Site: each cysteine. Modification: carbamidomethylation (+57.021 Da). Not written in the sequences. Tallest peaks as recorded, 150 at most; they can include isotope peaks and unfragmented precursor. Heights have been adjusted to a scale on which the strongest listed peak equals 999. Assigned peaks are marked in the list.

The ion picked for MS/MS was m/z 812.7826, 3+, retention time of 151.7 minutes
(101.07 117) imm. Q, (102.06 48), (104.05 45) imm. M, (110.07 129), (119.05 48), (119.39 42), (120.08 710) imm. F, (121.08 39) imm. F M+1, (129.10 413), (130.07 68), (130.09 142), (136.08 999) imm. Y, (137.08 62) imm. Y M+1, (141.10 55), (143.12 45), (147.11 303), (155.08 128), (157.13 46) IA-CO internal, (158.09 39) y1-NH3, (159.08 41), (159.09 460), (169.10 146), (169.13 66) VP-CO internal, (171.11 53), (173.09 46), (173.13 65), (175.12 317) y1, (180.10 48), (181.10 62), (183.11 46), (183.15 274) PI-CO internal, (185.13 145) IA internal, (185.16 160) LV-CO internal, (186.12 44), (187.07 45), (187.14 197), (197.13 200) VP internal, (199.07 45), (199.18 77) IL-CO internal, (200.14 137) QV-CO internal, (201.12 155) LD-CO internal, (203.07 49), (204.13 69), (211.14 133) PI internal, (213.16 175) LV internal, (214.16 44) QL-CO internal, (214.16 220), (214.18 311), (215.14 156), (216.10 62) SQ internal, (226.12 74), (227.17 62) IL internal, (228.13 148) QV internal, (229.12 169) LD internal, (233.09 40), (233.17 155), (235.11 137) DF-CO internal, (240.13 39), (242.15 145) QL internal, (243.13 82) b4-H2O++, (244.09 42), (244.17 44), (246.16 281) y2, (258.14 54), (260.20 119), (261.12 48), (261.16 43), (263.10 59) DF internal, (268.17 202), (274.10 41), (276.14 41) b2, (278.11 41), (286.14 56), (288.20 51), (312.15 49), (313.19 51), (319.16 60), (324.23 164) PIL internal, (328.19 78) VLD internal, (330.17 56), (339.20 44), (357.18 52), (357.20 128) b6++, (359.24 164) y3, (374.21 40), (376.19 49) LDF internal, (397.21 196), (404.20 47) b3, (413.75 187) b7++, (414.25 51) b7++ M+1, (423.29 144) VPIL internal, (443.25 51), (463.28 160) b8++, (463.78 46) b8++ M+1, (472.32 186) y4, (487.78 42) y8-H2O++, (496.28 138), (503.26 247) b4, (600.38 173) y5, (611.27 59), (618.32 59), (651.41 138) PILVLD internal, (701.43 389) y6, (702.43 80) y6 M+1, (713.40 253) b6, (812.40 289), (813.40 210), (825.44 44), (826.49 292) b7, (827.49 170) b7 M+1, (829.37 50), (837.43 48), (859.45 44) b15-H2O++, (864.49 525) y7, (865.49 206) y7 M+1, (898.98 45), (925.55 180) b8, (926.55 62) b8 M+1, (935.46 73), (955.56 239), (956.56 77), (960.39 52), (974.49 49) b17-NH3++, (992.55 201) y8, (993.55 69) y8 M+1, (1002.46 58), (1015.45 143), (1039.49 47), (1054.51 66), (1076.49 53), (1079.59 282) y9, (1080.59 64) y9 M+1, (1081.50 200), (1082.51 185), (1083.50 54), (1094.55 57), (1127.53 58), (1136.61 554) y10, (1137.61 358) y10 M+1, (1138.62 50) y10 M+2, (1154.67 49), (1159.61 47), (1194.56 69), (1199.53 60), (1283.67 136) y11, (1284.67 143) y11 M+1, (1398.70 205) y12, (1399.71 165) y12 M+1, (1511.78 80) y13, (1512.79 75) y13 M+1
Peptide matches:
1. M(ox)KQVPILVLDFGSQYTQLIAR, probability 99%
Chemical formula: C111H182N28O31S; Theoretical neutral mass: 2435.3247 Da; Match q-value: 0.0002; Observed mass: 2435.326 Da; Stretches of unproven order: M1-K2, P5-I6

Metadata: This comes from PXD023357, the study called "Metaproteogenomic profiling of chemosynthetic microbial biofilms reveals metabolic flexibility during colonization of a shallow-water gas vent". Sample conditions: organism: microbial mat metagenome (Epsilon- and Gammaproteobacteria); material: filamentous microbial biofilm; setting: shallow-water marine gas vent, about 3 m depth; extract: total protein, Laemmli buffer and urea, in-gel trypsin digest; method: label-free nanoLC-MS/MS, C18, Q Exactive HF, data-dependent acquisition. Proteins were digested with trypsin.